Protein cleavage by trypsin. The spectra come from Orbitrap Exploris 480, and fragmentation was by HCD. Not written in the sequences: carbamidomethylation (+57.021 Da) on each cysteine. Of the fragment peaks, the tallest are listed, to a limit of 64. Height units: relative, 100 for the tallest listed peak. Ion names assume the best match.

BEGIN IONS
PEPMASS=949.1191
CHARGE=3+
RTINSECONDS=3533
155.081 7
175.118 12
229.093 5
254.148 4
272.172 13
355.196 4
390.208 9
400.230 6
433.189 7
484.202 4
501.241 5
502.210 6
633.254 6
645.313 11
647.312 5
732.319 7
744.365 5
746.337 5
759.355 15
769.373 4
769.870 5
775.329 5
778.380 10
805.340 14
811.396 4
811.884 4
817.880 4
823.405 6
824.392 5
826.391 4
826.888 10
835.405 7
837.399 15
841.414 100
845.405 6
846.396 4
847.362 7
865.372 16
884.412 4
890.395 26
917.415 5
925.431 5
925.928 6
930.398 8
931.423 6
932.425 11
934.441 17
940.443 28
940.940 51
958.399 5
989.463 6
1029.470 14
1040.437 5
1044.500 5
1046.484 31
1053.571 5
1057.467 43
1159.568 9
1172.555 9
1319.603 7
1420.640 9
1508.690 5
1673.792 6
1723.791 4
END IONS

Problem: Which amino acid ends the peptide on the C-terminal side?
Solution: The residue is arginine (R).

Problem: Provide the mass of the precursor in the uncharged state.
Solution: That works out to 2844.335 Da: (m/z − 1.00728) × 3.

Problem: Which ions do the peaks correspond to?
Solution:
* 175.118 = y(1)
* 229.093 = internal NGG
* 254.148 = internal PGV
* 272.172 = y(2)
* 355.196 = internal PGVT
* 400.230 = y(3)
* 484.202 = b(5)-H2O
* 502.210 = b(5)
* 645.313 = y(6)
* 746.337 = b(7)
* 759.355 = y(7)
* 837.399 = y(16)++
* 845.405 = b(8)
* 890.395 = y(8)
* 989.463 = y(9)
* 1044.500 = b(10)
* 1046.484 = y(10)
* 1159.568 = y(11)
* 1172.555 = b(11)
* 1319.603 = y(12)
* 1420.640 = y(13)
* 1673.792 = y(16)

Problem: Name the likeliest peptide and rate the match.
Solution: ISGEDLMVQAQPGVTCLGVMNGGMQPR
How sure: 98%